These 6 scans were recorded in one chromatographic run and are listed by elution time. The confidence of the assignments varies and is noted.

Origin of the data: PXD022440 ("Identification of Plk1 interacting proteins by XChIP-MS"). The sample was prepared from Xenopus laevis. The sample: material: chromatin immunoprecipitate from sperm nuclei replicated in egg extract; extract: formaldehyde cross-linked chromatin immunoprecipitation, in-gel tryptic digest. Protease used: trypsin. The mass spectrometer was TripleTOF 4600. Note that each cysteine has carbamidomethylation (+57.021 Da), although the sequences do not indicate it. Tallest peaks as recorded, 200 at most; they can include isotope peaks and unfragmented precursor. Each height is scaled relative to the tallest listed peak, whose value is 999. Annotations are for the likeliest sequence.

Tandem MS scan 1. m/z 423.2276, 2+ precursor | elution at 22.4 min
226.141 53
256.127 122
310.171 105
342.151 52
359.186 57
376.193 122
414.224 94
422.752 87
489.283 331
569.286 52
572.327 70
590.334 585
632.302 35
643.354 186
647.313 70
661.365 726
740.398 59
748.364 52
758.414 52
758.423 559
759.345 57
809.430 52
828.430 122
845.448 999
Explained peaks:
256.127 b3
414.224 parent-18^2
590.334 y6
643.354 y7-18
661.365 y7
740.398 y8-18
758.414 y8
845.448 parent
Hits:
1. SPAKGGSNK, probability 0.65
Neutral mass: 844.441 Da

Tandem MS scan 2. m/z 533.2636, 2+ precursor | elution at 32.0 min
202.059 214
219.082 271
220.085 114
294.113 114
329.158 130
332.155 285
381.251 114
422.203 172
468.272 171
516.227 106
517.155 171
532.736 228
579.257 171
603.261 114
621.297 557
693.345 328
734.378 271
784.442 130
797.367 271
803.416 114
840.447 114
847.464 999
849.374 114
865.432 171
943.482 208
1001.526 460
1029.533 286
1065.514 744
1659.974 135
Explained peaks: nothing assigned
Hits: unassigned
Neutral mass: 1064.513 Da

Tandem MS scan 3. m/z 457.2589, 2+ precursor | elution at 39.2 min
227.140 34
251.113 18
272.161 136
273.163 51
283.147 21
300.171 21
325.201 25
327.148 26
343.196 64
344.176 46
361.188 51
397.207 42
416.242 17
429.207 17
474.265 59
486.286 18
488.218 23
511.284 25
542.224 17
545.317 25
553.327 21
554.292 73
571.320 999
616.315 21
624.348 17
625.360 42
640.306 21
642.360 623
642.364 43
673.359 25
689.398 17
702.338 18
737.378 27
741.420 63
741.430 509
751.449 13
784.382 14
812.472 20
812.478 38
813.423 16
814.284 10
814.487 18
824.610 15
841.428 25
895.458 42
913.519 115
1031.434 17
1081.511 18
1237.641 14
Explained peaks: nothing assigned
Hits: unknown
Neutral mass: 912.503 Da

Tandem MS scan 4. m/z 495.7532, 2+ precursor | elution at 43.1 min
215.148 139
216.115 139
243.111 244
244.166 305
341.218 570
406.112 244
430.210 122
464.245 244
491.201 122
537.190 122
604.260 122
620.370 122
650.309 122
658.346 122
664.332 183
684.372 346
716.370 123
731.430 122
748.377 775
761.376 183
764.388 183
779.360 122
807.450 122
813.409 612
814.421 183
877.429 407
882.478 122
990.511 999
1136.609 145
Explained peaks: nothing assigned
Hits: no reliable match
Neutral mass: 989.492 Da

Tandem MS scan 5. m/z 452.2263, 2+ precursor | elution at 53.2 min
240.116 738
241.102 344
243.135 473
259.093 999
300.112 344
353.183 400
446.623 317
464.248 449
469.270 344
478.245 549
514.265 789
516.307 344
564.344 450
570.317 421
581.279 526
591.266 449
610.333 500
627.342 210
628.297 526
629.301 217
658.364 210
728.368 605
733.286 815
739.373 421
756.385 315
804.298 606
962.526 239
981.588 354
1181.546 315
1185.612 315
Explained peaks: nothing assigned
Hits: no confident match
Neutral mass: 902.438 Da

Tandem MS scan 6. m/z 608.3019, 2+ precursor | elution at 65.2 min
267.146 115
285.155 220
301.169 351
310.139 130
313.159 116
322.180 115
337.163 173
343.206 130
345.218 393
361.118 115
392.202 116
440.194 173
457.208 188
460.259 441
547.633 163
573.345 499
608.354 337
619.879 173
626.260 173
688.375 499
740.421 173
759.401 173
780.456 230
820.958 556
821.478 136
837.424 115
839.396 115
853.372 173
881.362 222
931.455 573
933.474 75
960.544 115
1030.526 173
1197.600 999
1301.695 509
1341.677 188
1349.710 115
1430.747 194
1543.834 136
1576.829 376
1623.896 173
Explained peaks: nothing assigned
Hits: no peptide assigned
Neutral mass: 1214.589 Da